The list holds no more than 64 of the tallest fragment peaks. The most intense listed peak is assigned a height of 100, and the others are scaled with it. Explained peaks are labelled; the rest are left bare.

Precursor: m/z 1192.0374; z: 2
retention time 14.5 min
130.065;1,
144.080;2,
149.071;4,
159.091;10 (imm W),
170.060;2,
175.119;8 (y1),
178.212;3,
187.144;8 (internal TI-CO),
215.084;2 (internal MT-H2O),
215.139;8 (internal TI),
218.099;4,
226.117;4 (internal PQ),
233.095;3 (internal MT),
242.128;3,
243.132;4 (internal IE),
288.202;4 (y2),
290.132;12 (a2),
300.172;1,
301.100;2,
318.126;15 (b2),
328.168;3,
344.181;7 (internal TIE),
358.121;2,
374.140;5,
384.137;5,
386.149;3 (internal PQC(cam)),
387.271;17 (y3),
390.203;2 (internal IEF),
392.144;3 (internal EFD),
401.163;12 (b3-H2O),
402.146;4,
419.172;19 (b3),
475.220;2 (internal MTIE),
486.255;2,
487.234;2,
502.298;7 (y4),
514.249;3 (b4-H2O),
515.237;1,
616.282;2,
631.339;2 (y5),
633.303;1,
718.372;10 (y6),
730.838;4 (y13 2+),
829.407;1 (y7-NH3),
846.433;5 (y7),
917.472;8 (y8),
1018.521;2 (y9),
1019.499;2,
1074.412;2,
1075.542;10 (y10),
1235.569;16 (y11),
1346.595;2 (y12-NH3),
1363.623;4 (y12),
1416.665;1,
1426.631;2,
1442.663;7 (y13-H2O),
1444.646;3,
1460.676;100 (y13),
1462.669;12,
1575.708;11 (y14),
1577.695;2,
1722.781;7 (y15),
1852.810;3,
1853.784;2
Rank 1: WMTIEFDPQC(cam)GTAQSEDVLR (confidence 50%); or WMTLEFDPQC(cam)GTAQSEDVLR (confidence 50%)
These differ only by I and L, which have the same mass.
Precursor neutral mass: 2382.060 Da

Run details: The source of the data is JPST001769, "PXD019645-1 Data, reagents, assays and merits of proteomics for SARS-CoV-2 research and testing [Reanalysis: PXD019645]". Protease: trypsin. Recorded on Orbitrap Fusion Lumos.